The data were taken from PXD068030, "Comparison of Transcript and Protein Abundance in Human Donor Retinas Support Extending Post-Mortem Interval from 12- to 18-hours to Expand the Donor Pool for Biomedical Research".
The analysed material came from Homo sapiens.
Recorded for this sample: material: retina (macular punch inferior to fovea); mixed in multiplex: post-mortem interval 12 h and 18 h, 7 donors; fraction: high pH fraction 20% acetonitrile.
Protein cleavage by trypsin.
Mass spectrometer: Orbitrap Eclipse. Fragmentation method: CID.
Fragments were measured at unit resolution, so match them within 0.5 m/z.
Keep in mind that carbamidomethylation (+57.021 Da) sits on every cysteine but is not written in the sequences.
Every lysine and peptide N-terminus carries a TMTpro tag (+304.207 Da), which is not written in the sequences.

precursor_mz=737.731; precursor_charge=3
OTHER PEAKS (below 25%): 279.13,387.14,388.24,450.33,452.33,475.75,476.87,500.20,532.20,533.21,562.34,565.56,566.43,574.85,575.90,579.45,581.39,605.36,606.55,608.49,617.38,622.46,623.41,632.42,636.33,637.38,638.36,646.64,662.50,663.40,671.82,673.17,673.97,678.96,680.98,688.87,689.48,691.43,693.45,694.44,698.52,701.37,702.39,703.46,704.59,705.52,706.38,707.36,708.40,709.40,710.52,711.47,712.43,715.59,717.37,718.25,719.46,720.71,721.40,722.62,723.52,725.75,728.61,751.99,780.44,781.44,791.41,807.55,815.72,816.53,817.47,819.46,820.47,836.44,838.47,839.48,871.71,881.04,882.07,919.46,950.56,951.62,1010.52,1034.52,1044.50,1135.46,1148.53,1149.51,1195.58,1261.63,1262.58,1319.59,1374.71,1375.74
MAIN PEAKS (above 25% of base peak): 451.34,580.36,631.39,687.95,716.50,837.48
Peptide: GSGVGEQDGGLIGAEEK
How sure: 99%
Competing matches: none found
PTMs: only the fixed ones
Elemental formula: C81[13C]14H157N21[15N]4O34
Matched intensity: 76%
Bond coverage: 11 of 16
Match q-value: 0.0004
Protein's organism: Homo sapiens
Precursor neutral mass: 2210.171 Da
Order not shown by the fragments: G1-V4, G5-E6
Assignments:
y1	451.34
y1 M+1	452.33
y6^2+	475.75
y2-H2O	562.34
b10^2+	574.85
y2	580.36
y2 M+1	581.39
b4	605.36
b4 M+1	606.55
b11-H2O^2+	622.46
b11^2+	631.39
b12-H2O^2+	678.96
b12^2+	687.95
y3-H2O	691.43
b13-H2O^2+	707.36
y3	709.40
y3 M+1	710.52
b13^2+	716.50
b14^2+	751.99
y4	780.44
y4 M+1	781.44
b6	791.41
b15-H2O^2+	807.55
b15^2+	816.53
y5-H2O	819.46
y5-H2O M+1	820.47
y5	837.48
y5 M+1	838.47
b16^2+	881.04
b7	919.46
y6	950.56
y6 M+1	951.62
b8	1034.52
b10	1148.53
b10 M+1	1149.51
b11	1261.63
b11 M+1	1262.58
b12	1374.71
b12 M+1	1375.74